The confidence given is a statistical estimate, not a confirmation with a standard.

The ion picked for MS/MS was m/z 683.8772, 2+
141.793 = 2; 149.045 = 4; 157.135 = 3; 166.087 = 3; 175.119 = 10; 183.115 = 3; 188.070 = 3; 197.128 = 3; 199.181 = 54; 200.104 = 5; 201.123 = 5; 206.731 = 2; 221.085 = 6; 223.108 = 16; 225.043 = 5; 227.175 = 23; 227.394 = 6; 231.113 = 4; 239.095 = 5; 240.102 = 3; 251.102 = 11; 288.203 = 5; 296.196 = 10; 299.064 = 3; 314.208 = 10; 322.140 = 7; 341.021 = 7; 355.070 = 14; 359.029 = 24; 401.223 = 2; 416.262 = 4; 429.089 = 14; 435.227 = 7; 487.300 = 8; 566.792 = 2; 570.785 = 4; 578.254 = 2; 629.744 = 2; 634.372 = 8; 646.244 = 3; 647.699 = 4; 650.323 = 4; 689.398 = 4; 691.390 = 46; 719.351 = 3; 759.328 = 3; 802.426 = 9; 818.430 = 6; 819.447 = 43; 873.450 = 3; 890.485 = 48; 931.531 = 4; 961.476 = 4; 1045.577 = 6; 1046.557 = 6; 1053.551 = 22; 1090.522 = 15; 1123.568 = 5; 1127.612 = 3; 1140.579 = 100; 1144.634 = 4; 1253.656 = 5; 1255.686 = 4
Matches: {"IISYAQGFAQLR": 0.99}
Mods: none | Molecular formula: C63H99N17O17 | Share of listed intensity explained: 69% | Bond coverage: 11 of 11 | Protein's organism: Streptococcus pneumoniae | Precursor neutral mass: 1365.740 Da | Order taken from the database: none
Ion assignments:
- y1, 175.119
- a2, 199.181
- internal AQ, 200.104
- internal IS, 201.123
- internal SY-CO, 223.108
- b2, 227.175
- internal SY, 251.102
- y2, 288.203
- b3-H2O, 296.196
- b3, 314.208
- internal SYA, 322.140
- y3, 416.262
- internal ISYA, 435.227
- y4, 487.300
- y5, 634.372
- y6, 691.390
- y7-NH3, 802.426
- y7, 819.447
- y8-NH3, 873.450
- y8, 890.485
- y9, 1053.551
- y10, 1140.579
- y11, 1253.656

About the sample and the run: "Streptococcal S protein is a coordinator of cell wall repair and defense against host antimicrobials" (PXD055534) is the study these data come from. Derived from Streptococcus pneumoniae D39. Sample details: strain: D39; material: cell lysate; medium: C+Y medium; time: exponential phase (OD600 0.2); extract: GFP-Trap pull-down. Digestion: trypsin. Spectra were acquired on Orbitrap Exploris 480.